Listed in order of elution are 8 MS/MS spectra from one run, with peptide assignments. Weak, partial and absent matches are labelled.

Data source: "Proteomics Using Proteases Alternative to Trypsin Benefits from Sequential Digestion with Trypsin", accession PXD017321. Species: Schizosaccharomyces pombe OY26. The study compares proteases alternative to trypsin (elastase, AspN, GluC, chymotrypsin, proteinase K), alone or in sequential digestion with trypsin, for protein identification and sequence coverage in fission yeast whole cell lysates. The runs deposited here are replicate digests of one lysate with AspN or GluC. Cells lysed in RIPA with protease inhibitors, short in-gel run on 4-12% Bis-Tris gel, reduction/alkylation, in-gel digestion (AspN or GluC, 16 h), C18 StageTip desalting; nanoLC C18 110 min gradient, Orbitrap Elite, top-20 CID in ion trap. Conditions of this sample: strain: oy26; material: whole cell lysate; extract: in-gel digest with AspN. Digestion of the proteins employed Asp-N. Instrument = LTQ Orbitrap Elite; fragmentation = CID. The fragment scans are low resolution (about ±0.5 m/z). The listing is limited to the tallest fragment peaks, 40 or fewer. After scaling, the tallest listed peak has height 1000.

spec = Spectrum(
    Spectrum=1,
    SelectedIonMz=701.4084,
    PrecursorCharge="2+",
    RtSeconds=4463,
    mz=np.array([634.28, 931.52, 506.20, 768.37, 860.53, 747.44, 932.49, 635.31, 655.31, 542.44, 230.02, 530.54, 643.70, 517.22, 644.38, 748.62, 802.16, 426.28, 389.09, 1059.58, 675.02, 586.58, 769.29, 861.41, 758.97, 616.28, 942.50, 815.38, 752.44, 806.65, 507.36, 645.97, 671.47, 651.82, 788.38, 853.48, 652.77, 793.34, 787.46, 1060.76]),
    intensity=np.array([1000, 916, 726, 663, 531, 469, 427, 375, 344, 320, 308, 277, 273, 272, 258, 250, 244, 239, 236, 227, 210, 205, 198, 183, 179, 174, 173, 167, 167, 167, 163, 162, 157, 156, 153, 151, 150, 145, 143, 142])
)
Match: DNIKALIKPQYV
Estimated confidence: near certain
Other contenders: none close
Modified residues: none; Error: -0.4 ppm; Protein's organism: Schizosaccharomyces pombe
Peaks accounted for: 230.02 (b2), 506.20 (y4), 507.36 (y4 13C), 530.54 (y9^2+), 616.28 (y5-H2O), 634.28 (y5), 635.31 (y5 13C), 644.38 (y11^2+), 655.31 (b6), 747.44 (y6), 748.62 (y6 13C), 768.37 (b7), 769.29 (b7 13C), 860.53 (y7), 861.41 (y7 13C), 931.52 (y8), 932.49 (y8 13C), 1059.58 (y9), 1060.76 (y9 13C)

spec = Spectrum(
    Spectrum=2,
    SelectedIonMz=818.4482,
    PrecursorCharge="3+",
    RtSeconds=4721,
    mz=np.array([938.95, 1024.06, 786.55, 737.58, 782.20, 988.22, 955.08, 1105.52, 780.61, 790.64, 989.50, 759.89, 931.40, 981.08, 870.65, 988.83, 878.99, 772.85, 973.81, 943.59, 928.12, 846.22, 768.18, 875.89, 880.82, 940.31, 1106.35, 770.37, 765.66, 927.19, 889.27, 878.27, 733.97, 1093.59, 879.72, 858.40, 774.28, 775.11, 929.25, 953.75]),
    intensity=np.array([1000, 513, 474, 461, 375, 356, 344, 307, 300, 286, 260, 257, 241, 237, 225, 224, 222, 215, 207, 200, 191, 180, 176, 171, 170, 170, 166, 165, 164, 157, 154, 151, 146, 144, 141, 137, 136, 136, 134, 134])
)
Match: DEYAVTQLKEFEGKKLVNITK
Estimated confidence: very likely
Other contenders: none close
Modified residues: none; Error: +0.6 ppm; Protein's organism: Schizosaccharomyces pombe
Peaks accounted for: 938.95 (y16^2+), 943.59 (y8), 988.22 (y17^2+), 1024.06 (y18^2+), 1105.52 (y19^2+)

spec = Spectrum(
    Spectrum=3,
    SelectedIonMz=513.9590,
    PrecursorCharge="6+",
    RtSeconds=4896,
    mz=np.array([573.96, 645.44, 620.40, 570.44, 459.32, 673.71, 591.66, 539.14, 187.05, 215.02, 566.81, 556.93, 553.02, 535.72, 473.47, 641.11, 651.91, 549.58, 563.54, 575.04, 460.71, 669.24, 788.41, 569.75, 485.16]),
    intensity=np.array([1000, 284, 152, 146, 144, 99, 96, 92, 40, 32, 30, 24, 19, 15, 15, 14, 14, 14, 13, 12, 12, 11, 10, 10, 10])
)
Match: DVSSITNAPEILGGRVKTLHPAVHGGILAR
Estimated confidence: toss-up
Other contenders: none close
Peaks accounted for: 187.05 (a2), 215.02 (b2), 573.96 (b17-H2O^3+), 645.44 (y19-H2O^3+ or b19-H2O^3+)

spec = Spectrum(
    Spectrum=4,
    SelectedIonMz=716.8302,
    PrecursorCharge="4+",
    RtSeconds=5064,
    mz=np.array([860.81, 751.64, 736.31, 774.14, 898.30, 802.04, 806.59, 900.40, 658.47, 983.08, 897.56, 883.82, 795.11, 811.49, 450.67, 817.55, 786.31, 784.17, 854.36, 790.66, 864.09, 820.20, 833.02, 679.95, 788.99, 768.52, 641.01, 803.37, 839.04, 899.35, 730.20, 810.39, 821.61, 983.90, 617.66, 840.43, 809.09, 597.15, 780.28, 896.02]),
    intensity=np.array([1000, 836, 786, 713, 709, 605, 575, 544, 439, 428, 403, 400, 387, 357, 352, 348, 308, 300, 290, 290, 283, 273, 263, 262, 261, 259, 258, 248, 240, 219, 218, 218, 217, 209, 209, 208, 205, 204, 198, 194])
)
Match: DMKKPQVGIASC(cam)WYEGNPC(cam)NM(ox)HLL
Estimated confidence: very likely
Other contenders: none close
Modified residues: carbamidomethylation on C12, carbamidomethylation on C19 and oxidation on M21; Error: +0.1 ppm; Protein's organism: Schizosaccharomyces pombe
Peaks accounted for: 658.47 (b12^2+), 751.64 (b13^2+), 803.37 (y6), 810.39 (b7-NH3), 833.02 (b14^2+), 897.56 (b15^2+), 900.40 (y7), 983.08 (b17^2+)

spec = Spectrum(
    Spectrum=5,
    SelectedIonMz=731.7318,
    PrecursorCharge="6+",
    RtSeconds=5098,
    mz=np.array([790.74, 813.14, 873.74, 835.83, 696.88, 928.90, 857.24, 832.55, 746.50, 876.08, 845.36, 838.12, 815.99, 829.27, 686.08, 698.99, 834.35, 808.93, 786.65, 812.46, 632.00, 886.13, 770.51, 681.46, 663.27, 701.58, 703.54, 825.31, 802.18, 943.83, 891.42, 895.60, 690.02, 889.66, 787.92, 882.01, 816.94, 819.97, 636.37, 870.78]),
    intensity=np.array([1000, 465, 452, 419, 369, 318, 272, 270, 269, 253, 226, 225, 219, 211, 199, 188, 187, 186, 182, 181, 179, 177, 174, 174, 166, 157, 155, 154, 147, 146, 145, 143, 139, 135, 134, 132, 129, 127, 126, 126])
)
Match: DPNLTEYEKEKLQERLAKLSGGIAVIKVGGSSEVEVNEKK
Estimated confidence: very likely
Other contenders: none close
Modified residues: none; Error: -0.4 ppm; Protein's organism: Schizosaccharomyces pombe
Peaks accounted for: 746.50 (y6), 845.36 (y7), 928.90 (b25^3+)

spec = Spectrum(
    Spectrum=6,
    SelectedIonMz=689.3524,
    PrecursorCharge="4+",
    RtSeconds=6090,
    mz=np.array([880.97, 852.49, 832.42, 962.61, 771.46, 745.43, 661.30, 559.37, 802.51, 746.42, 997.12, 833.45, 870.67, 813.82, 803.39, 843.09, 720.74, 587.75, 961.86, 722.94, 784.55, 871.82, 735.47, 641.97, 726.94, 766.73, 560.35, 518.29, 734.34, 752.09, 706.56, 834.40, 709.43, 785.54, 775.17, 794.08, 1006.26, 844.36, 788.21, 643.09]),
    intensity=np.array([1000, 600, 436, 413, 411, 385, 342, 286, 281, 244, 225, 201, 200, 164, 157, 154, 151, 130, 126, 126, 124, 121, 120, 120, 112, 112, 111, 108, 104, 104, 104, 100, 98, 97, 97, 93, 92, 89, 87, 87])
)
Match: DILWRQKEQFSDGVGYSWIDALK
Estimated confidence: very likely
Other contenders: none close
Modified residues: none; Error: -0.3 ppm; Protein's organism: Schizosaccharomyces pombe
Peaks accounted for: 559.37 (y5), 560.35 (y5 13C), 745.43 (y6), 802.51 (b13^2+), 832.42 (y7), 833.45 (y7 13C)

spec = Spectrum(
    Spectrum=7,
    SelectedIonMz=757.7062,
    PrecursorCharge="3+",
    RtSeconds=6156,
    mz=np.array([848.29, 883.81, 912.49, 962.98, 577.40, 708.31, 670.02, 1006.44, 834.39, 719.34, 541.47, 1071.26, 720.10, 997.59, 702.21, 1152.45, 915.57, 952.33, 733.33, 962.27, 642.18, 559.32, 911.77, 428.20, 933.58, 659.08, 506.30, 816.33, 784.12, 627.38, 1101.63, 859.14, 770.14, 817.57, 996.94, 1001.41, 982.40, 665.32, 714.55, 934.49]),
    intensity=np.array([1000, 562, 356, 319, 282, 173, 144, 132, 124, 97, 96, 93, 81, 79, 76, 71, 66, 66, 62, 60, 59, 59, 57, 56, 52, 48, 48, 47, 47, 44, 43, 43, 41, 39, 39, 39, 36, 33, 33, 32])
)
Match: DHVEGFAPEVAWVTRAGTSEL
Estimated confidence: near certain
Other contenders: none close
Modified residues: none; Error: +0.0 ppm; Protein's organism: Schizosaccharomyces pombe
Peaks accounted for: 506.30 (y5), 541.47 (b10^2+), 559.32 (y6-H2O), 670.02 (b12^2+), 708.31 (b20-H2O^3+ or b20-NH3^3+), 719.34 (b13^2+ or y20^3+), 733.33 (y7), 816.33 (y8-H2O), 834.39 (y8), 848.29 (b15^2+), 883.81 (b16^2+), 933.58 (y9), 934.49 (y9 13C), 982.40 (b9), 996.94 (b19-H2O^2+), 1006.44 (b19^2+), 1152.45 (b11)

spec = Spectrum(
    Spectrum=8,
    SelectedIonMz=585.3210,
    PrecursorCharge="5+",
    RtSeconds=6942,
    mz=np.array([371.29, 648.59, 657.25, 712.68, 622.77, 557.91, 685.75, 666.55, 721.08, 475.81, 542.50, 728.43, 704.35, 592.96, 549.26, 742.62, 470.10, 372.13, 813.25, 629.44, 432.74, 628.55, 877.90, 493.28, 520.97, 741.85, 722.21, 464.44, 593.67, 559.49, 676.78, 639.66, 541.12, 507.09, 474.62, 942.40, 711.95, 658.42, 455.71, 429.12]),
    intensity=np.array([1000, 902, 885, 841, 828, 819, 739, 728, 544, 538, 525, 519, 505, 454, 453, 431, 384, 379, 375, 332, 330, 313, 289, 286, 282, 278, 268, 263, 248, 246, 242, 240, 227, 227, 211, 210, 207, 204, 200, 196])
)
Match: DARNKLNDLEEALQQAKEDLARLLR
Estimated confidence: near certain
Other contenders: none close
Modified residues: none; Error: +0.1 ppm; Protein's organism: Homo sapiens
Peaks accounted for: 429.12 (y7^2+ or a4), 464.44 (b8^2+), 493.28 (y8^2+), 520.97 (b9^2+), 542.50 (y14^3+), 628.55 (y5), 676.78 (b12-NH3^2+ or b12-H2O^2+), 685.75 (b12^2+), 711.95 (y12-H2O^2+), 721.08 (y12^2+), 741.85 (b13^2+), 813.25 (y14^2+), 877.90 (y15^2+), 942.40 (y16^2+)